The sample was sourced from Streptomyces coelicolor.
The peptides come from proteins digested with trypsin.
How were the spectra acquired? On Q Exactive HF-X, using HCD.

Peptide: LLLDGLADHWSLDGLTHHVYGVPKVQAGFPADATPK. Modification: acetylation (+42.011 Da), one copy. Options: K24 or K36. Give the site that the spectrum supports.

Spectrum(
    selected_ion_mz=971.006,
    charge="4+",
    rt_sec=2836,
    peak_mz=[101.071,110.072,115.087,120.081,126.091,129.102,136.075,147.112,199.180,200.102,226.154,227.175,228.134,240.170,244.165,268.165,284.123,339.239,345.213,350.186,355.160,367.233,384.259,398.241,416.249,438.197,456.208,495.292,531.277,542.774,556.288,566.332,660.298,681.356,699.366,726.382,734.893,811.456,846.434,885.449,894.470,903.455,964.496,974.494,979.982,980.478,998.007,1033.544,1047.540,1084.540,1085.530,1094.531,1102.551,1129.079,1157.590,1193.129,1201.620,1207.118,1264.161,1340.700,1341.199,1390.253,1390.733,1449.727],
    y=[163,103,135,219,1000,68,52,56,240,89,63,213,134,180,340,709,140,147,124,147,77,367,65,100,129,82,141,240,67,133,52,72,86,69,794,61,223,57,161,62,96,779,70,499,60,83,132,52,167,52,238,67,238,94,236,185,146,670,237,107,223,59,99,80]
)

Looking at y(7) at 699.366, y(9) at 903.455 and y(10) at 974.494, the match is with K24, not with K36. Modified at K24: LLLDGLADHWSLDGLTHHVYGVPK[Acetyl]VQAGFPADATPK.

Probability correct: 99%
Marked peaks:
y(1)	147.112
y(2)	244.165
y(3)	345.213
y(4)	416.249
y(5)	531.277
y(7)	699.366
y(7)^2+	350.186
y(8)	846.434
y(9)	903.455
y(10)	974.494
y(11)	1102.551
y(12)	1201.620
y(14)^2+	734.893
y(17)^2+	894.470
b(2)	227.175
b(8)	811.456
b(13)	1449.727
b(18)^2+	998.007
b(19)^2+	1047.540
b(20)^2+	1129.079
b(21)^2+	1157.590
b(22)^2+	1207.118
b(24)^2+	1340.700
y(1)-H2O	129.102
y(2)-H2O	226.154
y(4)-H2O	398.241
y(7)-H2O	681.356
y(9)-H2O	885.449
y(11)-H2O	1084.540
y(11)-NH3	1085.530
y(11)-H2O^2+	542.774
y(14)-NH3^2+	726.382
a(2)	199.180
int QA	200.102
int VQ	228.134
int PK[Acetyl]-CO	240.170
int PK[Acetyl]	268.165
int PAD	284.123
int PADA	355.160
int VPK[Acetyl]	367.233
int PADAT	456.208
int PK[Acetyl]VQ	495.292
int PK[Acetyl]VQA	566.332
imm. Q	101.071
imm. H	110.072
imm. F	120.081
imm. K(ac)-NH3	126.091
imm. Y	136.075
b(24)^2+ isotope	1341.199